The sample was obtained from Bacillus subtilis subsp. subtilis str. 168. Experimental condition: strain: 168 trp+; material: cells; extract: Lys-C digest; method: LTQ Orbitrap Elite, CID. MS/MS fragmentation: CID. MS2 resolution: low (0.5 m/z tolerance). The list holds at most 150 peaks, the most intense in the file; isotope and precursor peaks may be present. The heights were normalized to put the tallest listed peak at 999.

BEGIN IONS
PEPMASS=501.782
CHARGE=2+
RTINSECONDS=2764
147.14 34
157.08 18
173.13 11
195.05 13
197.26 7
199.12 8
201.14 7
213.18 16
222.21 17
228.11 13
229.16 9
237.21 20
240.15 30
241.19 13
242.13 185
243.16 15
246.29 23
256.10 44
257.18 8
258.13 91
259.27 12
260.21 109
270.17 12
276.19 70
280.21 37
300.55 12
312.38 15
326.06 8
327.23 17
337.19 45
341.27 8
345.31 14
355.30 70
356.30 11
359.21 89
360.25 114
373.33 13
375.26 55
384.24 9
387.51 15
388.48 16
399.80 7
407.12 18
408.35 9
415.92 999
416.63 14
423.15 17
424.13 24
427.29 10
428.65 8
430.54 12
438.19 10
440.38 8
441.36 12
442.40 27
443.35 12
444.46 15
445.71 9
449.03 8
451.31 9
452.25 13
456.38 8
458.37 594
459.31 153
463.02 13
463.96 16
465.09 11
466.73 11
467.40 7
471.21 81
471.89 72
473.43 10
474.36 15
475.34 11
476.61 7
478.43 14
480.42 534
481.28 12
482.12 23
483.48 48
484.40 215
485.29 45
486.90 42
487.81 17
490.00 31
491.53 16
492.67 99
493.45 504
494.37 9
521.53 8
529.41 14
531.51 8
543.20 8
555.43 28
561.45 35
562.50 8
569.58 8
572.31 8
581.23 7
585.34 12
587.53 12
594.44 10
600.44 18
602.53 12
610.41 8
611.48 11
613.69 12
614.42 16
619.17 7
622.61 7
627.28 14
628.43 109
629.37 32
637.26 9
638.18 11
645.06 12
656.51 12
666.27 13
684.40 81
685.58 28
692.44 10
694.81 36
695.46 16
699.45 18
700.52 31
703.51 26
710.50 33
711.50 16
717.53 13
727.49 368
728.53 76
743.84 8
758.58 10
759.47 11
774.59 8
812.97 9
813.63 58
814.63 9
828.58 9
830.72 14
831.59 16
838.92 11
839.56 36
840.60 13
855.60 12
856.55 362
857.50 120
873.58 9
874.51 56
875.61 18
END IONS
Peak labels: 147.14 is y1 +K | 276.19 is y2 +E | 375.26 is y3 +V | 561.45 is y5 +SV | 359.21 is y6++ +R | 415.92 is y7++ +L | 442.40 is b3 +[Carbamyl]-ELR | 628.43 is b5 +SV | 727.49 is b6 +V | 856.55 is b7 +E | 700.52 is y6-NH3 | 813.63 is y7-NH3 | 710.50 is b6-NH3 | 839.56 is b7-NH3 | 258.13 is a2 or y2-H2O | 492.67 is precursor-H2O++ | 562.50 is y5 M+1 | 629.37 is b5 M+1 | 711.50 is b6-NH3 M+1 | 728.53 is b6 M+1 | 814.63 is y7-NH3 M+1 | 840.60 is b7-NH3 M+1 | 857.50 is b7 M+1
Match: [Carbamyl]-ELRSVVEK
P(correct): 0.85
Mods: carbamylation on the N-terminus
Formula: C42H75N13O15
Monoisotopic mass: 1001.5506 Da
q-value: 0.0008
From protein: Large ribosomal subunit protein bL17 (rplQ, P20277)
Protein's organism: Bacillus subtilis
Observed mass: 1001.549 Da
Stretches of unproven order: S4-V5